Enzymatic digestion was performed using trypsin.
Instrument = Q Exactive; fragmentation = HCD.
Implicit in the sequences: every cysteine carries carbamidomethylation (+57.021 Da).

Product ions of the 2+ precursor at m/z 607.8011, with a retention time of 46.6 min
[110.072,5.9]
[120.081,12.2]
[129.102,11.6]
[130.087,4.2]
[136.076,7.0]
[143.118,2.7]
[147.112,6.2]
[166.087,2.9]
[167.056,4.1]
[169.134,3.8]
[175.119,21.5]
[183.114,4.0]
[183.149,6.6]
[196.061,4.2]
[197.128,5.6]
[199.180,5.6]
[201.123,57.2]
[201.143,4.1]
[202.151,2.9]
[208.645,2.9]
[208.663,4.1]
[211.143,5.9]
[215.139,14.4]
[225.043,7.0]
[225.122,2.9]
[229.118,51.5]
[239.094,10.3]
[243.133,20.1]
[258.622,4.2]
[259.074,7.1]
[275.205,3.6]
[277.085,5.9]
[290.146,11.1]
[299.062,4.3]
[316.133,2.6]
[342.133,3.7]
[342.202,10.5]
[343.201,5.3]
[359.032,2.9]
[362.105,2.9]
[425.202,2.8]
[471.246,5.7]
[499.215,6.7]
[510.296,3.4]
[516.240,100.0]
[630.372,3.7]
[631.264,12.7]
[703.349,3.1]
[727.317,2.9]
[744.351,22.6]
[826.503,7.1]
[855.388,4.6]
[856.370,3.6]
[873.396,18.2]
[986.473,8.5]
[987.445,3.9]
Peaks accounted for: 175.119 is y1; 290.146 is y2; 516.240 is y4; 631.264 is y5; 744.351 is y6; 873.396 is y7; 986.473 is y8; 229.118 is b2; 342.202 is b3; 471.246 is b4; 499.215 is y4-17; 727.317 is y6-17; 855.388 is y7-18; 856.370 is y7-17; 201.123 is a2; 215.139 is int. LE-28; 225.122 is int. LE-18; 243.133 is int. LE
Top hit: DLLELDPEDR (0.99)
PTMs: none
Elemental formula: C51H83N13O21
Monoisotopic mass: 1213.5826 Da
Precursor mass error: +4.1 ppm
Explained intensity: 66%
Precursor neutral mass: 1213.588 Da